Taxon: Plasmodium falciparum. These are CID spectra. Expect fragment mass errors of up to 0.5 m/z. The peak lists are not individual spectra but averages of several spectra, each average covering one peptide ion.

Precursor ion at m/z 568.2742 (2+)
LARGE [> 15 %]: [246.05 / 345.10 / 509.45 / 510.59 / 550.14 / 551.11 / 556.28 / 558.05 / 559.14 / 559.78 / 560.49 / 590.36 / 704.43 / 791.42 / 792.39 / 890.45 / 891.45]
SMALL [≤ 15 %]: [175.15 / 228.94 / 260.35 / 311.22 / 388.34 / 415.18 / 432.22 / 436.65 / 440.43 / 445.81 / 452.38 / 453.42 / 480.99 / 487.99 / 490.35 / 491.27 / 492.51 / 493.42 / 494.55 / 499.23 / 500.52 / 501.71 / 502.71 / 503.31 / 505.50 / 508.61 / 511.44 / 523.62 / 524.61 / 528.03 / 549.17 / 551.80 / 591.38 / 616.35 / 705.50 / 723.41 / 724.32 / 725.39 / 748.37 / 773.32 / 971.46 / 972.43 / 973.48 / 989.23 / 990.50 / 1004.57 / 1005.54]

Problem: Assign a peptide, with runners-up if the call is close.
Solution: MNVSNSDQIK
Probability correct: 99%

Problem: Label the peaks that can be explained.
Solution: 791.42 [y(7)], 890.45 [y(8)], 559.14 [precursor-H2O 2+], 792.39 [y(7) M+1], 345.10 [b(3)], 246.05 [b(2)], 704.43 [y(6)], 891.45 [y(8) M+1], 590.36 [y(5)], 503.31 [y(4)], 972.43 [b(9)-NH3], 591.38 [y(5) M+1], 445.81 [y(8) 2+], 388.34 [y(3)], 1004.57 [y(9)], 705.50 [y(6) M+1], 748.37 [b(7)], 773.32 [y(7)-H2O], 415.18 [b(4)-NH3], 1005.54 [y(9) M+1], 260.35 [y(2)], 432.22 [b(4)], 973.48 [b(9)-NH3 M+1], 971.46 [b(9)-H2O]

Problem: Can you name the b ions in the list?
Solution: b2, b3, b4 and b7.